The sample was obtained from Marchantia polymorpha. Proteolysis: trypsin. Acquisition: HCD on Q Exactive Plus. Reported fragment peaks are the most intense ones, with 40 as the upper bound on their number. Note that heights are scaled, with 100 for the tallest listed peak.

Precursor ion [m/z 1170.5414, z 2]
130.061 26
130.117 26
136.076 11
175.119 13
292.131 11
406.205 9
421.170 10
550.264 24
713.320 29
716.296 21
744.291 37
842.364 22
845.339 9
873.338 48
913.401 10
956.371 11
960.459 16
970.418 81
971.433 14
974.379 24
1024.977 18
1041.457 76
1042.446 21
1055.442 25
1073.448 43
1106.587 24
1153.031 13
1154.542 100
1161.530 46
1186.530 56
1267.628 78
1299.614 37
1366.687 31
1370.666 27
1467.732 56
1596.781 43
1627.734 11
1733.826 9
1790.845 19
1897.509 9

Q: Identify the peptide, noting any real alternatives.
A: {"YQEEGHETVILAGAEYGSGSSR": 0.99}

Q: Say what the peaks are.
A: {"136.076": "Imm-Y", "175.119": "y1", "292.131": "b2", "406.205": "y4", "421.170": "b3", "550.264": "y6", "713.320": "y7", "716.296": "a6", "744.291": "b6", "842.364": "y8", "845.339": "a7", "873.338": "b7", "913.401": "y9", "956.371": "b8-H2O", "960.459": "y19^2+", "970.418": "y10", "974.379": "b8", "1024.977": "y20^2+", "1041.457": "y11", "1055.442": "b9-H2O", "1073.448": "b9", "1154.542": "y12", "1161.530": "prec-H2O^2+", "1186.530": "b10", "1267.628": "y13", "1299.614": "b11", "1366.687": "y14", "1370.666": "b12", "1467.732": "y15", "1596.781": "y16", "1627.734": "b15", "1733.826": "y17", "1790.845": "b16"}